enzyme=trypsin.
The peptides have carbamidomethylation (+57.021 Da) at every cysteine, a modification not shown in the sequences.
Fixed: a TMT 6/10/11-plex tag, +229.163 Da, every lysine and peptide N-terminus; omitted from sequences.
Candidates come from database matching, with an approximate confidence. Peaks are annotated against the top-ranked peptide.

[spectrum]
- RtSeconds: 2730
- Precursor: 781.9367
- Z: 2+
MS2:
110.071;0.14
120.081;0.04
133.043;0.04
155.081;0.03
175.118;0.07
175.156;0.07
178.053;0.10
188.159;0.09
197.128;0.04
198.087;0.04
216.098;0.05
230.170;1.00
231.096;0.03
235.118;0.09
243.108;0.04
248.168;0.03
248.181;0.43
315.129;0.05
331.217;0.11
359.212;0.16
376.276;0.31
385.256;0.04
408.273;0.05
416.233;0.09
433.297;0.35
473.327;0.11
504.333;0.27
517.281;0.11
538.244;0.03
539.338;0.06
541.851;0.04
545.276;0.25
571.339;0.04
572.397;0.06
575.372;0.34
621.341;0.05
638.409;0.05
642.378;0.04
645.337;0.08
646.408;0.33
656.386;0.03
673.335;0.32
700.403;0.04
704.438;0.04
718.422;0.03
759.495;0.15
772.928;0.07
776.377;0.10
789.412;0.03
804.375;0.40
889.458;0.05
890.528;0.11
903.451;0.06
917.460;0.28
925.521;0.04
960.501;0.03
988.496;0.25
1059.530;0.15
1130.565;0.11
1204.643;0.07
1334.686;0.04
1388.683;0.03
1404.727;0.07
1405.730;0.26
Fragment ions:
  230.170 cleaved tag
  315.129 int GEQ
  331.217 a1
  359.212 b1
  376.276 y1
  416.233 b2
  433.297 y2
  504.333 y3
  517.281 a3
  545.276 b3
  575.372 y4
  645.337 a4
  646.408 y5
  673.335 b4
  759.495 y6
  772.928 p-H2O(2+)
  776.377 a5
  804.375 b5
  889.458 a6
  890.528 y7
  917.460 b6
  960.501 a7
  988.496 b7
  1059.530 b8
  1130.565 b9
Ranked matches:
1. EGEQMLAAAGK (prob. 0.99)
PTMs: only the fixed ones
Calculated monoisotopic mass: 1561.8540 Da
Precursor mass error: +3.1 ppm
Bonds covered: 10 of 10
Neutral mass: 1561.859 Da
Order not fixed by the main ion series: none